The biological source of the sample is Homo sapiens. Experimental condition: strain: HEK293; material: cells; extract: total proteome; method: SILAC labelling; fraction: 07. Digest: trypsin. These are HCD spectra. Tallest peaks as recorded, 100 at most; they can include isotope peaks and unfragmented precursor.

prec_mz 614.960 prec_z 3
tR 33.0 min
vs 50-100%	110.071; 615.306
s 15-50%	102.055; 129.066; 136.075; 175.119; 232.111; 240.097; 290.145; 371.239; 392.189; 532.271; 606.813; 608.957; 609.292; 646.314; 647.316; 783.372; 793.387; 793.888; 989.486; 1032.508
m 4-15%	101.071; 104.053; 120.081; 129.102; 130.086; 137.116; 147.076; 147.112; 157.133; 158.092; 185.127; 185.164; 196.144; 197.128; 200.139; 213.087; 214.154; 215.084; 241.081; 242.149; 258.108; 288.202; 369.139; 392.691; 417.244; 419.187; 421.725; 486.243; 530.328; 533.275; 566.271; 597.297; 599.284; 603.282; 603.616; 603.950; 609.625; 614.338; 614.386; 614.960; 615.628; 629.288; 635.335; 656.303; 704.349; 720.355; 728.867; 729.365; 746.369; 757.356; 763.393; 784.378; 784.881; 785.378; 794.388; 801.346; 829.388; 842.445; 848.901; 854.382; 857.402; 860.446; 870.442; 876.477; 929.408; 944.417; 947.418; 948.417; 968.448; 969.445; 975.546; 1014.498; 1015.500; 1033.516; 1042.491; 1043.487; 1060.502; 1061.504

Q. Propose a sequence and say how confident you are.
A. EQEFREQIHNLEDR - 99%

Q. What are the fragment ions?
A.
Imm-Q: 101.071
a1: 102.055
Imm-H: 110.071
Imm-F: 120.081
y1-NH3: 158.092
y1: 175.119
internal QI-CO: 214.154
b2-H2O: 240.097
b2-NH3: 241.081
internal QI: 242.149
b2: 258.108
y2: 290.145
b3-H2O: 369.139
y6++: 392.189
y6++ M+1: 392.691
y3: 419.187
y11+++: 486.243
y4: 532.271
y4 M+1: 533.275
b9++: 599.284
p-H2O+++: 608.957
p-H2O+++ M+1: 609.292
p-H2O+++ M+2: 609.625
p+++: 614.960
y5-NH3: 629.288
y5: 646.314
y5 M+1: 647.316
b10++: 656.303
y11-NH3++: 720.355
y11++: 728.867
y11++ M+1: 729.365
y6: 783.372
y6 M+1: 784.378
y6 M+2: 785.378
y12++: 793.387
y12++ M+1: 793.888
y12++ M+2: 794.388
b6-H2O: 801.346
y13-NH3++: 848.901
b7-H2O: 929.408
b7: 947.418
b7 M+1: 948.417
a8: 1032.508
a8 M+1: 1033.516
b8-H2O: 1042.491
b8-H2O M+1: 1043.487
b8: 1060.502
b8 M+1: 1061.504